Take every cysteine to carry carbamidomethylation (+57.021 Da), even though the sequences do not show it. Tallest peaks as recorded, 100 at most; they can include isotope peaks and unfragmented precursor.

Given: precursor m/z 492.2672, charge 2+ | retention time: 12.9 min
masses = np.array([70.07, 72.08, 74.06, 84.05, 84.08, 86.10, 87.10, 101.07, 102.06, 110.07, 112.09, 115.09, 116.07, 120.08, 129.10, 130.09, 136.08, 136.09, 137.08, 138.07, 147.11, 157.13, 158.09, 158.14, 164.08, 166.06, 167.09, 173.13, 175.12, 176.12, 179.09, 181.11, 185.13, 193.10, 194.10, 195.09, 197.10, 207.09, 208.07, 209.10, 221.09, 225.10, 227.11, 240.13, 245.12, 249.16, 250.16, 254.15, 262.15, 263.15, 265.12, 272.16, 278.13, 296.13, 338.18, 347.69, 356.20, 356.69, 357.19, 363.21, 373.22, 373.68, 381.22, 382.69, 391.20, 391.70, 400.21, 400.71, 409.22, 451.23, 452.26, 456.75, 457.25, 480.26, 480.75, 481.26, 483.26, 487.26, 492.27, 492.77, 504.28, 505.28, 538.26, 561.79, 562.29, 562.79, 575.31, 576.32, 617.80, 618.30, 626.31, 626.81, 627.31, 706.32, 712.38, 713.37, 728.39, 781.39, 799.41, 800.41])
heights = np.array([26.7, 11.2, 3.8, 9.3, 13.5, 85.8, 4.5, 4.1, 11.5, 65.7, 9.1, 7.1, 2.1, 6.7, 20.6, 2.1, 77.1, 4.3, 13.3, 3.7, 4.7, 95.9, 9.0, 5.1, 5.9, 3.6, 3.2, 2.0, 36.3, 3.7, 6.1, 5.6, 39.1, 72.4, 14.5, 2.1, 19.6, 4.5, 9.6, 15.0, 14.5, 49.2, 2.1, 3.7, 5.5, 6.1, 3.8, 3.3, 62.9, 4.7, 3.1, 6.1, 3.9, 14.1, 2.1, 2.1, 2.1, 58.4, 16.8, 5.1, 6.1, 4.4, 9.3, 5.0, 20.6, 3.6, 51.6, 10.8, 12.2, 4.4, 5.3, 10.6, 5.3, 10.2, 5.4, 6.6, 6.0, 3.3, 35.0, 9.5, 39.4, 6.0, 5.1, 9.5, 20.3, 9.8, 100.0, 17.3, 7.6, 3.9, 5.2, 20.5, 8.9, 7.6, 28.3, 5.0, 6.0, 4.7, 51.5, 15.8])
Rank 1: ALSHALESR [very strong]
Modifications: none
Molecular formula: C41H70N14O14
Error: +0.3 ppm
Intensity explained: 68%
Bonds covered: 7 of 8
Precursor neutral mass: 982.520 Da
Residues whose order the peaks leave open: L6-E7
Ion assignments:
mz,ion
84.05,imm. E-H2O
86.10,imm. L/I
87.10,imm. L/I iso1
102.06,imm. E
110.07,imm. H
112.09,imm. R-NH3
157.13,a2
158.09,y1-NH3
158.14,a2 iso1
175.12,y1
176.12,y1 iso1
181.11,int(HA-CO)
185.13,b2
197.10,int(SH-CO)
207.09,int(SH-H2O)
209.10,int(HA)
225.10,int(SH)
245.12,y2-NH3
254.15,b3-H2O
262.15,y2
263.15,y2 iso1
272.16,b3
278.13,int(SHA-H2O)
296.13,int(SHA)
338.18,int(LSH)
347.69,y6-H2O^2
356.69,y6^2
357.19,y6^2 iso1
381.22,a4
400.21,y7^2
400.71,y7^2 iso1
409.22,b4
451.23,int(HALE)
452.26,a5
456.75,y8^2
457.25,y8^2 iso1
480.26,b5
481.26,b5 iso1
483.26,prec-H2O^2
492.27,prec^2
492.77,prec^2 iso1
504.28,y4
505.28,y4 iso1
575.31,y5
576.32,y5 iso1
712.38,y6
713.37,y6 iso1
781.39,y7-H2O
799.41,y7
800.41,y7 iso1

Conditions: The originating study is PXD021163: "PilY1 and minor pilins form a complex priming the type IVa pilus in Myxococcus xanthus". Biological source: Myxococcus xanthus DK 1622. The sample: strain: DK1622 derivative. Peptides were generated by digestion with trypsin. The instrument in this experiment was Q Exactive.